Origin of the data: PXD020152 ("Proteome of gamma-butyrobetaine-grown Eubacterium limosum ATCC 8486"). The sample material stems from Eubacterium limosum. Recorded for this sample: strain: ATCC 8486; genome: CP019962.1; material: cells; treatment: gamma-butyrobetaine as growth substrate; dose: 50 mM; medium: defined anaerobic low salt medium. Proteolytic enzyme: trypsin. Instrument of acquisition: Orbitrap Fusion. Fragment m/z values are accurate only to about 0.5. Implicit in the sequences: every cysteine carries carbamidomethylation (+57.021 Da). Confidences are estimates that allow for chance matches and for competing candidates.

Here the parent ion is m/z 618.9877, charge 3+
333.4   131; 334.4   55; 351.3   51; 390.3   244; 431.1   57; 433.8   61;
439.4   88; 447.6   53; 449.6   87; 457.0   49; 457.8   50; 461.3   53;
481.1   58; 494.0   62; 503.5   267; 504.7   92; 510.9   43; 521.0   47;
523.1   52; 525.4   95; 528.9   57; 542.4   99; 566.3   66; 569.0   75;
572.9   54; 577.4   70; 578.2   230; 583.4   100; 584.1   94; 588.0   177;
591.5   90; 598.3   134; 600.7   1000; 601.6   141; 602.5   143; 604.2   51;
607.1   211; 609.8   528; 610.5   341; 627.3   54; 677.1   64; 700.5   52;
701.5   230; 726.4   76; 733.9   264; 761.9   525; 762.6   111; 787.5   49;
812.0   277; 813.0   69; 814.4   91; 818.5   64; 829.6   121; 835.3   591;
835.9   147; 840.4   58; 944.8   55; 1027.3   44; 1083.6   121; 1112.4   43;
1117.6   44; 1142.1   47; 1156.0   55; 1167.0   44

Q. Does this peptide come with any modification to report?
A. No modification to report.

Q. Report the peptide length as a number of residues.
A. Its length is 18 residues.

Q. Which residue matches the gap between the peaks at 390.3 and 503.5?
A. Taking the difference yields 113.2, in agreement with leucine or isoleucine (L/I), residue mass 113.1.

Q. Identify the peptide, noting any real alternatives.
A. DAYSEFEALGAVVIGVSK, 99%

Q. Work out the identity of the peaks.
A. y16^2 at 835.3; b15^2 at 761.9; y5 at 503.5; y4 at 390.3; b11^2 at 578.2; y7 at 701.5; y6 at 602.5; y3 at 333.4; y9 at 829.6; b10 at 1083.6; b10^2 at 542.4; y5+i at 504.7; b11-18^2 at 569.0; b5 at 566.3; b13^2 at 677.1; y7^2 at 351.3

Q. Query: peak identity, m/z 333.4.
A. The annotation at m/z 333.4 is y3, which stands for the last 3 residues (VSK), charge 1+.

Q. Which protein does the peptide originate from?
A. thioredoxin-dependent peroxiredoxin (bcp, A0AAC9QU84), residues 53 to 70.